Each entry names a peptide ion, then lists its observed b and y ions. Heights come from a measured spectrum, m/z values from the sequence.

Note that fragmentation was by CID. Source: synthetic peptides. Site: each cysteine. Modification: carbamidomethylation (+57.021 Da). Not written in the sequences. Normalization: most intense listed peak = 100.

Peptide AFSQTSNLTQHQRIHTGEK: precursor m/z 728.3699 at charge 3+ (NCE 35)
(217.616 1) (y4²⁺) / (219.113 3) (b2) / (276.155 1) (y2) / (306.145 2) (b3) / (333.177 2) (y3) / (420.738 1) (y7²⁺) / (434.203 2) (b4) / (434.225 2) (y4) /
(484.767 3) (y8²⁺) / (535.251 4) (b5) / (553.297 5) (y9²⁺) / (571.283 2) (y5) / (608.291 2) (b11²⁺) / (617.326 4) (y10²⁺) / (622.283 3) (b6) / (667.850 18) (y11²⁺) /
(672.321 5) (b12²⁺) / (684.367 17) (y6) / (724.392 1) (y12²⁺) / (750.371 2) (b13²⁺) / (806.913 1) (b14²⁺) / (840.469 2) (y7) / (849.410 2) (b8) / (875.443 53) (b15²⁺) /
(875.453 53) (y15²⁺) / (925.966 2) (b16²⁺) / (954.477 3) (b17²⁺) / (968.527 2) (y8) / (982.998 100) (y17²⁺) / (1018.998 5) (b18²⁺) / (1056.533 1) (y18²⁺) / (1078.516 1) (b10) /
(1105.586 1) (y9) / (1215.575 1) (b11) / (1233.645 1) (y10)

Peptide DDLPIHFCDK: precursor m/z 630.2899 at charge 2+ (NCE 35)
(231.061 3) (b2) / (262.140 3) (y2) / (344.145 4) (b3) / (346.174 1) (b6²⁺) / (353.652 4) (y5²⁺) / (410.195 2) (y6²⁺) / (422.170 4) (y3) / (441.198 5) (b4) /
(458.721 49) (y7²⁺) / (515.263 100) (y8²⁺) / (554.282 2) (b5) / (557.237 1) (b9²⁺) / (569.239 14) (y4) / (572.776 17) (y9²⁺) / (691.341 6) (b6) / (706.298 23) (y5) /
(819.382 6) (y6) / (838.409 5) (b7) / (916.435 57) (y7) / (998.440 4) (b8) / (1029.519 1) (y8) / (1113.467 6) (b9)

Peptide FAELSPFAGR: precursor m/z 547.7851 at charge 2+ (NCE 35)
(175.119 1) (y1) / (219.113 1) (b2) / (232.140 2) (y2) / (274.153 1) (y5²⁺) / (303.178 3) (y3) / (317.669 5) (y6²⁺) / (348.155 7) (b3) / (374.211 2) (y7²⁺) /
(438.732 1) (y8²⁺) / (450.246 1) (y4) / (461.239 12) (b4) / (474.251 1) (y9²⁺) / (547.299 1) (y5) / (548.271 1) (b5) / (634.331 100) (y6) / (645.324 1) (b6) /
(747.415 7) (y7) / (792.393 1) (b7) / (863.430 1) (b8) / (876.457 1) (y8) / (920.451 1) (b9) / (947.495 1) (y9)

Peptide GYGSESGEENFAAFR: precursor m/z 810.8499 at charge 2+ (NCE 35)
(278.114 1) (b3) / (322.187 20) (y2) / (365.146 4) (b4) / (393.224 29) (y3) / (464.262 35) (y4) / (492.233 1) (y8²⁺) / (494.188 6) (b5) / (520.743 1) (y9²⁺) /
(564.259 5) (y10²⁺) / (581.220 4) (b6) / (611.330 24) (y5) / (628.781 3) (y11²⁺) / (638.242 2) (b7) / (672.297 7) (y12²⁺) / (700.807 21) (y13²⁺) / (725.373 35) (y6) /
(767.284 7) (b8) / (782.339 3) (y14²⁺) / (854.416 50) (y7) / (896.327 7) (b9) / (983.458 25) (y8) / (1010.370 5) (b10) / (1040.480 73) (y9) / (1127.512 100) (y10) /
(1157.438 10) (b11) / (1228.475 12) (b12) / (1256.554 22) (y11) / (1299.512 11) (b13) / (1343.586 5) (y12) / (1400.608 7) (y13) / (1446.581 8) (b14)

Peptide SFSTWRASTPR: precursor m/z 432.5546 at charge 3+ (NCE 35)
(175.119 2) (y1) / (187.113 1) (y3²⁺) / (235.108 26) (b2) / (266.148 1) (y5²⁺) / (272.172 1) (y2) / (322.140 2) (b3) / (344.198 2) (y6²⁺) / (373.219 1) (y3) /
(383.188 2) (b6²⁺) / (418.706 2) (b7²⁺) / (423.187 19) (b4) / (437.238 1) (y7²⁺) / (460.251 2) (y4) / (462.222 1) (b8²⁺) / (487.762 10) (y8²⁺) / (512.746 1) (b9²⁺) /
(531.278 100) (y9²⁺) / (531.289 100) (y5) / (604.812 2) (y10²⁺) / (609.267 1) (b5) / (687.390 1) (y6) / (836.405 1) (b7)

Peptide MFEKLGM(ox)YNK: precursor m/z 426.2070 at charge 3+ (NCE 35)
(131.081 1) (y2²⁺) / (147.113 1) (y1) / (212.613 1) (y3²⁺) / (261.156 1) (y2) / (268.630 1) (b4²⁺) / (279.116 4) (b2) / (286.131 1) (y4²⁺) / (314.642 1) (y5²⁺) /
(325.173 1) (b5²⁺) / (353.683 1) (b6²⁺) / (371.184 1) (y6²⁺) / (408.159 1) (b3) / (424.219 1) (y3) / (427.201 1) (b7²⁺) / (435.231 2) (y7²⁺) / (499.752 25) (y8²⁺) /
(508.733 1) (b8²⁺) / (536.254 1) (b4) / (565.754 1) (b9²⁺) / (571.254 1) (y4) / (573.287 100) (y9²⁺) / (628.276 1) (y5) / (649.338 1) (b5) / (706.359 1) (b6) /
(741.360 1) (y6) / (853.395 1) (b7) / (869.455 1) (y7) / (998.498 1) (y8) / (1016.458 1) (b8)

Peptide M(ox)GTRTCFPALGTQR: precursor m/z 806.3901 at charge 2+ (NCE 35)
(303.178 4) (y2) / (306.112 1) (b3) / (371.714 3) (y7²⁺) / (404.225 3) (y3) / (435.683 1) (b7²⁺) / (445.248 3) (y8²⁺) / (461.247 12) (y4) / (462.213 6) (b4) /
(484.210 4) (b8²⁺) / (525.263 2) (y9²⁺) / (563.261 5) (b5) / (574.331 6) (y5) / (576.270 3) (b10²⁺) / (645.368 7) (y6) / (653.838 6) (y11²⁺) / (655.305 4) (b12²⁺) /
(704.362 8) (y12²⁺) / (719.334 8) (b13²⁺) / (723.291 7) (b6) / (732.872 17) (y13²⁺) / (742.421 100) (y7) / (870.360 17) (b7) / (889.489 15) (y8) / (967.412 2) (b8) /
(1038.450 9) (b9) / (1049.520 20) (y9) / (1150.567 25) (y10) / (1151.534 25) (b10) / (1208.555 4) (b11) / (1306.668 1) (y11) / (1309.603 5) (b12) / (1437.661 10) (b13) /
(1464.738 2) (y13)

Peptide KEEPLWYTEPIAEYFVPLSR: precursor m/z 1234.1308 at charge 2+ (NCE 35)
(375.235 1) (y3) / (387.187 2) (b3) / (472.288 30) (y4) / (484.240 1) (b4) / (571.356 6) (y5) / (597.324 4) (b5) / (637.309 1) (b10²⁺) / (646.356 1) (y11²⁺) /
(718.425 7) (y6) / (729.369 1) (b12²⁺) / (761.401 1) (y13²⁺) / (783.404 12) (b6) / (793.891 1) (b13²⁺) / (875.422 1) (b14²⁺) / (881.488 22) (y7) / (935.972 1) (y15²⁺) /
(946.467 13) (b7) / (992.514 1) (y16²⁺) / (998.491 1) (b16²⁺) / (1010.531 10) (y8) / (1041.041 4) (y17²⁺) / (1047.515 8) (b8) / (1081.568 16) (y9) / (1103.559 1) (b18²⁺) /
(1170.083 1) (y19²⁺) / (1176.557 27) (b9) / (1194.652 3) (y10) / (1273.610 2) (b10) / (1291.704 100) (y11) / (1386.694 4) (b11) / (1420.747 22) (y12) / (1457.731 3) (b12) /
(1521.795 47) (y13) / (1586.774 6) (b13) / (1684.858 47) (y14) / (1749.837 2) (b14) / (1870.937 13) (y15) / (1896.905 3) (b15) / (1984.021 1) (y16) / (1995.974 15) (b16)

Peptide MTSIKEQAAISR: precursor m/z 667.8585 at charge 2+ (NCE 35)
(233.095 9) (b2) / (262.151 9) (y2) / (320.127 4) (b3) / (323.188 1) (y6²⁺) / (345.678 2) (b6²⁺) / (375.235 6) (y3) / (433.212 5) (b4) / (445.226 2) (b8²⁺) /
(446.272 15) (y4) / (451.756 20) (y8²⁺) / (480.745 1) (b9²⁺) / (508.298 8) (y9²⁺) / (517.309 20) (y5) / (537.287 5) (b10²⁺) / (551.814 35) (y10²⁺) / (561.307 4) (b5) /
(580.803 4) (b11²⁺) / (602.338 21) (y11²⁺) / (645.368 45) (y6) / (690.349 12) (b6) / (774.410 100) (y7) / (818.408 5) (b7) / (889.445 6) (b8) / (902.505 61) (y8) /
(960.482 5) (b9) / (1015.589 11) (y9) / (1073.566 8) (b10) / (1102.621 11) (y10) / (1160.598 4) (b11) / (1203.669 2) (y11)

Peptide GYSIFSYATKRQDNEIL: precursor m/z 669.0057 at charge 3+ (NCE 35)
(221.092 1) (b2) / (245.186 1) (y2) / (308.124 1) (b3) / (374.229 1) (y3) / (421.208 1) (b4) / (444.233 1) (y7²⁺) / (488.271 1) (y4) / (508.280 1) (y8²⁺) /
(558.804 1) (y9²⁺) / (559.779 1) (b10²⁺) / (568.277 1) (b5) / (594.323 1) (y10²⁺) / (637.830 1) (b11²⁺) / (655.309 1) (b6) / (675.854 1) (y11²⁺) / (701.859 1) (b12²⁺) /
(719.370 3) (y12²⁺) / (731.357 1) (y6) / (759.373 1) (b13²⁺) / (792.904 9) (y13²⁺) / (816.394 1) (b14²⁺) / (818.372 5) (b7) / (849.446 6) (y14²⁺) / (880.916 53) (b15²⁺) /
(889.409 1) (b8) / (892.963 28) (y15²⁺) / (937.458 100) (b16²⁺) / (974.494 1) (y16²⁺) / (990.457 1) (b9) / (1015.553 1) (y8) / (1116.601 1) (y9) / (1118.552 1) (b10) /
(1187.638 1) (y10) / (1517.738 1) (b13)

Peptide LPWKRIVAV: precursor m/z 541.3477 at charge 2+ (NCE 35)
(189.123 2) (y2) / (211.144 3) (b2) / (263.163 1) (b4²⁺) / (279.192 1) (y5²⁺) / (288.192 1) (y3) / (341.213 1) (b5²⁺) / (343.240 1) (y6²⁺) / (397.223 3) (b3) /
(401.276 1) (y4) / (436.279 23) (y7²⁺) / (447.290 22) (b7²⁺) / (482.808 19) (b8²⁺) / (484.806 100) (y8²⁺) / (525.318 2) (b4) / (557.377 8) (y5) / (681.419 2) (b5) /
(685.472 13) (y6) / (794.504 2) (b6) / (871.551 18) (y7) / (893.572 3) (b7) / (964.609 1) (b8) / (968.604 3) (y8)

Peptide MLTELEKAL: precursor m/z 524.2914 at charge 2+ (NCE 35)
(203.139 4) (y2) / (245.132 18) (b2) / (287.184 1) (y5²⁺) / (331.234 6) (y3) / (346.180 4) (b3) / (402.229 11) (y7²⁺) / (423.225 8) (b7²⁺) / (458.744 100) (b8²⁺) /
(458.771 100) (y8²⁺) / (460.277 10) (y4) / (475.222 6) (b4) / (573.361 9) (y5) / (588.306 4) (b5) / (702.403 9) (y6) / (717.349 6) (b6) / (803.451 48) (y7) /
(845.444 10) (b7) / (916.481 32) (b8) / (916.535 32) (y8)

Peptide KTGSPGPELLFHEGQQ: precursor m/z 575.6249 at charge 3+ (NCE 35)
(187.605 1) (b4²⁺) / (230.150 1) (b2) / (236.132 1) (b5²⁺) / (275.135 6) (y2) / (287.171 1) (b3) / (313.169 2) (b7²⁺) / (332.156 4) (y3) / (373.167 6) (y6²⁺) /
(374.203 45) (b4) / (377.690 12) (b8²⁺) / (429.709 17) (y7²⁺) / (434.232 54) (b9²⁺) / (461.199 14) (y4) / (471.256 2) (b5) / (486.251 11) (y8²⁺) / (490.774 81) (b10²⁺) /
(528.278 8) (b6) / (550.772 3) (y9²⁺) / (564.308 90) (b11²⁺) / (598.258 29) (y5) / (599.299 16) (y10²⁺) / (625.330 1) (b7) / (632.838 46) (b12²⁺) / (676.336 7) (y12²⁺) /
(697.359 28) (b13²⁺) / (719.852 1) (y13²⁺) / (725.870 98) (b14²⁺) / (745.326 100) (y6) / (748.362 3) (y14²⁺) / (754.373 24) (b8) / (798.886 14) (y15²⁺) / (858.410 25) (y7) /
(867.457 27) (b9) / (971.495 5) (y8) / (980.541 8) (b10) / (1100.537 1) (y9) / (1127.609 1) (b11) / (1264.668 1) (b12) / (1450.733 1) (b14)